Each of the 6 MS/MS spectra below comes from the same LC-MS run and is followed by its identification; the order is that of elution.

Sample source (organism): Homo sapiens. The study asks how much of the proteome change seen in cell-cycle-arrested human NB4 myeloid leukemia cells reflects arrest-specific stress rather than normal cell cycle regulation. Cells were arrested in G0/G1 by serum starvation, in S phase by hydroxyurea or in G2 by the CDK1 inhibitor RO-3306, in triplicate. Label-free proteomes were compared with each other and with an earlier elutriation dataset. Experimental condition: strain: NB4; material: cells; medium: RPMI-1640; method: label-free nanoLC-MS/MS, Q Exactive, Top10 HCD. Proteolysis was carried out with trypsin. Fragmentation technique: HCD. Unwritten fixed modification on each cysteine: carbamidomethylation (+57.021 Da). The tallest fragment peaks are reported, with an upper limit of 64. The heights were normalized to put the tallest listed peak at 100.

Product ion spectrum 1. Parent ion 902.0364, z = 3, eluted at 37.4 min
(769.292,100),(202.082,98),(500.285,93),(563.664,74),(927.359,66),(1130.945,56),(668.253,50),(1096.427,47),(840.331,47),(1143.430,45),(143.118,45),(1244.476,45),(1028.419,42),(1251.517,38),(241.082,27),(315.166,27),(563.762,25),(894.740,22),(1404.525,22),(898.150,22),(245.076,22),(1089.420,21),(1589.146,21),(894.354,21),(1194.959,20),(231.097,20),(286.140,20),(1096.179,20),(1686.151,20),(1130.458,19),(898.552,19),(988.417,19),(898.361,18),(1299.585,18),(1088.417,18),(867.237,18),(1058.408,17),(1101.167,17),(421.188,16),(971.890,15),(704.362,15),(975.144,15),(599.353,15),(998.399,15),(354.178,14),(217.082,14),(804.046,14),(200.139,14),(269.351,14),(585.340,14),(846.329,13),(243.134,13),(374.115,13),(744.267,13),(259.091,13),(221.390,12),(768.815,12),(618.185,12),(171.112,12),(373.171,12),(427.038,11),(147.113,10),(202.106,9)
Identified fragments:
147.113,y1
421.188,y3
668.253,y5
769.292,y6
840.331,y7
927.359,y8
1028.419,y9
1143.430,y10
1244.476,y11
1404.525,y12
971.890,y17^2+
1130.458,y20^2+
1194.959,y21^2+
1251.517,y22^2+
202.082,b2
315.166,b3
1299.585,b12
217.082,internal ES
231.097,internal ET
243.134,internal LE
What it could be:
- SNLETESSHQSVCTDTSATSCNCK via the M+1 peak, strong
Explained intensity: 43%
Organism: Homo sapiens

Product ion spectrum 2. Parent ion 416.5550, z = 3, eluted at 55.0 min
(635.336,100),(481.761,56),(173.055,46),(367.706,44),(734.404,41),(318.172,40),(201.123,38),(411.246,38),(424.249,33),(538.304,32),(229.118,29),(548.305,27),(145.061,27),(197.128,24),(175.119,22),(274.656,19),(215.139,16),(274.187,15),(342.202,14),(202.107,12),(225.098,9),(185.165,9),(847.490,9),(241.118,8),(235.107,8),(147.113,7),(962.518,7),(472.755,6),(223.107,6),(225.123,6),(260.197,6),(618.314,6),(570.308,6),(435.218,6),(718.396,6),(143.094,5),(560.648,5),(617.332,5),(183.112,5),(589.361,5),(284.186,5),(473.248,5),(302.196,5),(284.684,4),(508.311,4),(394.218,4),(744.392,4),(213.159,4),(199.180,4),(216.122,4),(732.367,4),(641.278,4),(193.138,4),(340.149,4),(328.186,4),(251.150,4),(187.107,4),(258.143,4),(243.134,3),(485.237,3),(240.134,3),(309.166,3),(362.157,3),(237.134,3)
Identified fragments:
175.119,y1
274.187,y2
411.246,y3
548.305,y4
274.656,y4^2+
635.336,y5
318.172,y5^2+
734.404,y6
367.706,y6^2+
847.490,y7
424.249,y7^2+
962.518,y8
481.761,y8^2+
538.304,y9^2+
173.055,b1
394.218,y3-NH3
617.332,y5-H2O
618.314,y5-NH3
309.166,y5-H2O^2+
472.755,y8-H2O^2+
473.248,y8-NH3^2+
145.061,a1
258.143,a2
185.165,internal LV-CO
187.107,internal VS
201.123,internal LD-CO
213.159,internal LV
225.098,internal SH
229.118,internal LD
237.134,internal HV
328.186,internal DLV
342.202,internal LDL
362.157,internal SHH
What it could be:
- [+43.0058]-ELDLVSHHVR, very strong
Error: +1.1 ppm
Explained intensity: 78%
Organism: Homo sapiens

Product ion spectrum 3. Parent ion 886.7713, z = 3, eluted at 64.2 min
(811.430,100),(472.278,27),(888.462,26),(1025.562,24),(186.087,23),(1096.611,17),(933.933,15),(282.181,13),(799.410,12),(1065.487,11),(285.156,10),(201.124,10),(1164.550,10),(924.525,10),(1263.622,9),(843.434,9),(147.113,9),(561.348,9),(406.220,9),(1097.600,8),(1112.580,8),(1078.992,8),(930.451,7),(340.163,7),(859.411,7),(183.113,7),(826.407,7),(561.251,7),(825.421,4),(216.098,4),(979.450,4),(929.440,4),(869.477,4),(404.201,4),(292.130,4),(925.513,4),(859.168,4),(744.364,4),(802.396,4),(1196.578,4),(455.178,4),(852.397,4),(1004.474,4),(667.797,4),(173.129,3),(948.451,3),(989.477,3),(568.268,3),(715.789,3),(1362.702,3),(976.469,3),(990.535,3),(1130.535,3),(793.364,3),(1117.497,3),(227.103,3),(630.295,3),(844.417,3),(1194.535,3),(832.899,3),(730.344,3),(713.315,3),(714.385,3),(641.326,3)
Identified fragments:
147.113,y1
472.278,y4
714.385,y6
811.430,y7
406.220,y7^2+
924.525,y8
1025.562,y9
1096.611,y10
186.087,b2
285.156,b3
730.344,b7
843.434,b8
930.451,b9
713.315,b7-NH3
825.421,b8-H2O
826.407,b8-NH3
173.129,internal LS-CO
183.113,internal LS-H2O
201.124,internal LS
216.098,internal SQ
340.163,internal PNQ
What it could be:
- GQVSQETLSEEASSQATLPNQPVEK via the M+1 peak, strong
Explained intensity: 54%
Organism: Homo sapiens

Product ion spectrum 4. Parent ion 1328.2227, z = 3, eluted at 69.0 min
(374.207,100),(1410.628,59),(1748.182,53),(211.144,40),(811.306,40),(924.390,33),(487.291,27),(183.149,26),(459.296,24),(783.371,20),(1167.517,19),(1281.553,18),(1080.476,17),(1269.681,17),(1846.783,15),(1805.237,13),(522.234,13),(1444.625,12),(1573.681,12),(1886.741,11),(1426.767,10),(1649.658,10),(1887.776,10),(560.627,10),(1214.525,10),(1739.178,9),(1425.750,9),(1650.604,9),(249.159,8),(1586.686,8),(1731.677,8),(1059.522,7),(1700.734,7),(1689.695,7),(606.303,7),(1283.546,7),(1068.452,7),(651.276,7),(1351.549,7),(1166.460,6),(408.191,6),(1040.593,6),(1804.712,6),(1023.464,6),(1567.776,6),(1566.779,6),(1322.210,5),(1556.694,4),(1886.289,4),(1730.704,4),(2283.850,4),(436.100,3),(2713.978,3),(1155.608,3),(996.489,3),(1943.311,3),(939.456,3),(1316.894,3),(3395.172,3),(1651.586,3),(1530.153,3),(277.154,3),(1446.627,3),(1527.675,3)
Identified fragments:
408.191,y3
522.234,y4
651.276,y5
811.306,y6
924.390,y7
1023.464,y8
1080.476,y9
1167.517,y10
1281.553,y11
1444.625,y12
1573.681,y13
1846.783,y16
1748.182,y30^2+
1804.712,y31^2+
1886.289,y32^2+
211.144,b2
374.207,b3
487.291,b4
1040.593,b9
1269.681,b11
1425.750,b13
1068.452,b18^2+
1730.704,b30^2+
1739.178,y30-H2O^2+
1567.776,b14-H2O
183.149,a2
459.296,a4
1322.210,precursor-NH3^3+
249.159,internal LY-CO
277.154,internal LY
What it could be:
- PLYIPSNRVNDGVCDCCDGTDEYNSGVICENTCK via the M+1 peak, strong
Explained intensity: 67%
Organism: Homo sapiens

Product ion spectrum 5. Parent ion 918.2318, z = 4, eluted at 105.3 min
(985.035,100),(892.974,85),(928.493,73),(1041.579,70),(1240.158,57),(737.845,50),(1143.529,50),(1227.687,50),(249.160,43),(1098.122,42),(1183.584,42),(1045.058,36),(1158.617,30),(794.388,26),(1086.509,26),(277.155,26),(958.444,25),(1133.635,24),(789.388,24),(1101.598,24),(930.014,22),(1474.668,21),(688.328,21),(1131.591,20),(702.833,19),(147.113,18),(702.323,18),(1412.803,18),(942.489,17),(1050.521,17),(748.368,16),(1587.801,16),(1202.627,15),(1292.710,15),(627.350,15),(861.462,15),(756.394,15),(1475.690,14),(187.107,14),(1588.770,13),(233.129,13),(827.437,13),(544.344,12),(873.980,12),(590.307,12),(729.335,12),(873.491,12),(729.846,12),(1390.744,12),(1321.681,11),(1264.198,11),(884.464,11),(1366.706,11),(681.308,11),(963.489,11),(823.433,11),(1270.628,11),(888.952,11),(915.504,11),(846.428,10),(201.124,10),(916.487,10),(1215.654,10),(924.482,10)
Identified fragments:
147.113,y1
748.368,y6
861.462,y7
892.974,y15^2+
928.493,y16^2+
985.035,y17^2+
1041.579,y18^2+
1098.122,y19^2+
1133.635,y20^2+
627.350,b5
756.394,b6
958.444,b8
1086.509,b9
1143.529,b10
702.323,b12^2+
1474.668,b13
737.845,b13^2+
794.388,b14^2+
884.464,y15-NH3^2+
729.335,b13-NH3^2+
201.124,a2
What it could be:
- IDRIEESDQGPYAIILAPTRELAQQIEEETIK via the M+1 peak, strong
Explained intensity: 48%
Organism: Homo sapiens

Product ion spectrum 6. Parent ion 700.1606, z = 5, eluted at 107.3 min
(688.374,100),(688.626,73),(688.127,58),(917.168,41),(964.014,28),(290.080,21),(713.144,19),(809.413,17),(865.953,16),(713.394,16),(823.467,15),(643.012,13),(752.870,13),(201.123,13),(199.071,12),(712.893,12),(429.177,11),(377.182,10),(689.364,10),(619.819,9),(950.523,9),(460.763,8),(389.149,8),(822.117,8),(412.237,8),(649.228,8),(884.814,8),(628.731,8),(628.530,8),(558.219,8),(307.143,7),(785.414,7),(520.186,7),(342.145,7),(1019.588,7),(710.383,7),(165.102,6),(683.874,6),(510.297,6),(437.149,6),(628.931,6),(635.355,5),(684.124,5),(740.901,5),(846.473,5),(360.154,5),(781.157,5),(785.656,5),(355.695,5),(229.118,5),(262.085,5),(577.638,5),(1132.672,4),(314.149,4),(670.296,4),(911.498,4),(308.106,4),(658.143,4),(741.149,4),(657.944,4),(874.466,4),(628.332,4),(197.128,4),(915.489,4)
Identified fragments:
307.143,y2
670.296,y5
619.819,y10^2+
752.870,y12^2+
809.413,y13^2+
865.953,y14^2+
577.638,y14^3+
915.489,y15^2+
964.014,y16^2+
643.012,y16^3+
846.473,y21^3+
884.814,y22^3+
917.168,y23^3+
628.332,y26^5+
360.154,b3
520.186,b4
649.228,b5
342.145,b3-H2O
389.149,internal CEV
437.149,internal FCE
710.383,internal PDLDRI
628.530,y26^5+ M+1
628.731,y26^5+ M+2
628.931,y26^5+ M+3
What it could be:
- [-17.0265]-QTFCEVPDLDRIIPVLLEHGLERLPEHCK, very strong
Error: +0.7 ppm
Explained intensity: 32%
Organism: Homo sapiens